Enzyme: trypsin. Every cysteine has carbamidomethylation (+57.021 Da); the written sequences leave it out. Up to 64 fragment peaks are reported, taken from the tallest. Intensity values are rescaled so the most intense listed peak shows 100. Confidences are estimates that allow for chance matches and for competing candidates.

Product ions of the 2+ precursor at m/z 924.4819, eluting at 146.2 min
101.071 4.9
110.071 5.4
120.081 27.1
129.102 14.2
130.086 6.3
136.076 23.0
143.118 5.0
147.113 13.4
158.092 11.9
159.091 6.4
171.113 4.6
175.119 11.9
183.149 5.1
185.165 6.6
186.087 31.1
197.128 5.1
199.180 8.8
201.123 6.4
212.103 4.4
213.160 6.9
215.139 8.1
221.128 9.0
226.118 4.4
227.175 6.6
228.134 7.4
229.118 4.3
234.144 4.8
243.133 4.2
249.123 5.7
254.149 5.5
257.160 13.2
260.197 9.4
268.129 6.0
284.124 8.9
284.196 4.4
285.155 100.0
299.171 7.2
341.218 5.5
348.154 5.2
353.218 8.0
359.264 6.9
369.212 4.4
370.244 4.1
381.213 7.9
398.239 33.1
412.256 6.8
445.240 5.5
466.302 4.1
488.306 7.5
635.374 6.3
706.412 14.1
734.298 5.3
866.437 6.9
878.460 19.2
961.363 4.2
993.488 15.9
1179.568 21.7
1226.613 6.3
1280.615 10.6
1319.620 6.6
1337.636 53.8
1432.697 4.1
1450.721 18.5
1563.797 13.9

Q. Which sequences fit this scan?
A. NAVLLGTWDGN[Deamidated]AFEVIK (confidence 0.98)

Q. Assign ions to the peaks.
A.
| m/z | ion |
|---|---|
| 147.113 | y_1 |
| 260.197 | y_2 |
| 359.264 | y_3 |
| 488.306 | y_4 |
| 635.374 | y_5 |
| 706.412 | y_6 |
| 878.460 | y_8 |
| 993.488 | y_9 |
| 1179.568 | y_10 |
| 1280.615 | y_11 |
| 1337.636 | y_12 |
| 1450.721 | y_13 |
| 1563.797 | y_14 |
| 186.087 | b_2 |
| 285.155 | b_3 |
| 398.239 | b_4 |
| 129.102 | y_1-H2O |
| 130.086 | y_1-NH3 |
| 1319.620 | y_12-H2O |
| 1432.697 | y_13-H2O |
| 268.129 | b_3-NH3 |
| 381.213 | b_4-NH3 |
| 158.092 | a_2 |
| 257.160 | a_3 |
| 370.244 | a_4 |
| 143.118 | int(AV-CO) |
| 171.113 | int(AV) |
| 185.165 | int(VL-CO) |
| 199.180 | int(LL-CO) |
| 201.123 | int(EV-CO) |
| 213.160 | int(VL) |
| 227.175 | int(LL) |
| 229.118 | int(EV) |
| 284.196 | int(AVL) |
| 348.154 | int(AFE) |
| 120.081 | immonium F |
| 159.091 | immonium W |

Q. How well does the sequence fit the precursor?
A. m/z calculated: 924.4805. Resulting error: +1.5 ppm.

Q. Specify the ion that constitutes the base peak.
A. The ion observed at m/z 285.155 is b_3. It represents the first 3 residues (NAV), charge 1+.

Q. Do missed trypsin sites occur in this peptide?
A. It has none.

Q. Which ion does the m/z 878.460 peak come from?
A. m/z 878.460, ion y_8, the last 8 residues (GNAFEVIK), charge 1+.